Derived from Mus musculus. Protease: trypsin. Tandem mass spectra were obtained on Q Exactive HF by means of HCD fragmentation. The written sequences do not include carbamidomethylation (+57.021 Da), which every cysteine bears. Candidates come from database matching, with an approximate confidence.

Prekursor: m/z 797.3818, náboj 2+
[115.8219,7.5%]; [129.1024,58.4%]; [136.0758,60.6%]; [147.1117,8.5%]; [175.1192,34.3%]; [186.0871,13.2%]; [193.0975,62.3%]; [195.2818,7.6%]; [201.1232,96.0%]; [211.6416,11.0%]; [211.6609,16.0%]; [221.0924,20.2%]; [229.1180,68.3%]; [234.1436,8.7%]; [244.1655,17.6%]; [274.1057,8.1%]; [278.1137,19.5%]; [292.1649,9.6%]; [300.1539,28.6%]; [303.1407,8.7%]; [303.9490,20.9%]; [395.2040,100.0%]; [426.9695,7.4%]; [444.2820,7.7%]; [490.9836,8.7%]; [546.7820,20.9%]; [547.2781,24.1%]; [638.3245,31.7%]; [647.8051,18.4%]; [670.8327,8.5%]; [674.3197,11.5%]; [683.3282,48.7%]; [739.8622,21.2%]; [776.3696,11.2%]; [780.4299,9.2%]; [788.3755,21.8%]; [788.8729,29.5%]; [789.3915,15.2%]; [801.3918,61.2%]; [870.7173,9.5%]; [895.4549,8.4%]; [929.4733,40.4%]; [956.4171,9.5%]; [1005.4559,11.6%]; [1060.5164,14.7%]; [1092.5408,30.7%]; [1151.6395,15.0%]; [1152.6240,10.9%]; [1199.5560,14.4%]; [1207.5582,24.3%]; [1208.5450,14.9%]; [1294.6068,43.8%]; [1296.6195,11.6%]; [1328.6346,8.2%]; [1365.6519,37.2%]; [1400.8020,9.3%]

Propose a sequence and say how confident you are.
DIASDYKYKDGYR
Posterior probability: 0.99
Other possibilities: none found

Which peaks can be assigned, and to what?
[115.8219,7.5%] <none>; [129.1024,58.4%] <none>; [136.0758,60.6%] <imm Y>; [147.1117,8.5%] <none>; [175.1192,34.3%] <y1>; [186.0871,13.2%] <none>; [193.0975,62.3%] <int. GY-28>; [195.2818,7.6%] <none>; [201.1232,96.0%] <a2>; [211.6416,11.0%] <none>; [211.6609,16.0%] <none>; [221.0924,20.2%] <int. GY>; [229.1180,68.3%] <b2>; [234.1436,8.7%] <none>; [244.1655,17.6%] <none>; [274.1057,8.1%] <none>; [278.1137,19.5%] <none>; [292.1649,9.6%] <int. YK>; [300.1539,28.6%] <b3>; [303.1407,8.7%] <none>; [303.9490,20.9%] <none>; [395.2040,100.0%] <y3>; [426.9695,7.4%] <none>; [444.2820,7.7%] <none>; [490.9836,8.7%] <none>; [546.7820,20.9%] <y8(2+)>; [547.2781,24.1%] <none>; [638.3245,31.7%] <y5>; [647.8051,18.4%] <y10(2+)>; [670.8327,8.5%] <none>; [674.3197,11.5%] <y11-18(2+)>; [683.3282,48.7%] <y11(2+)>; [739.8622,21.2%] <y12(2+)>; [776.3696,11.2%] <none>; [780.4299,9.2%] <none>; [788.3755,21.8%] <p-18(2+)>; [788.8729,29.5%] <p-17(2+)>; [789.3915,15.2%] <none>; [801.3918,61.2%] <y6>; [870.7173,9.5%] <none>; [895.4549,8.4%] <none>; [929.4733,40.4%] <y7>; [956.4171,9.5%] <b8>; [1005.4559,11.6%] <none>; [1060.5164,14.7%] <none>; [1092.5408,30.7%] <y8>; [1151.6395,15.0%] <none>; [1152.6240,10.9%] <none>; [1199.5560,14.4%] <b10>; [1207.5582,24.3%] <y9>; [1208.5450,14.9%] <none>; [1294.6068,43.8%] <y10>; [1296.6195,11.6%] <none>; [1328.6346,8.2%] <none>; [1365.6519,37.2%] <y11>; [1400.8020,9.3%] <none>

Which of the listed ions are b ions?
b2, b3, b8 and b10.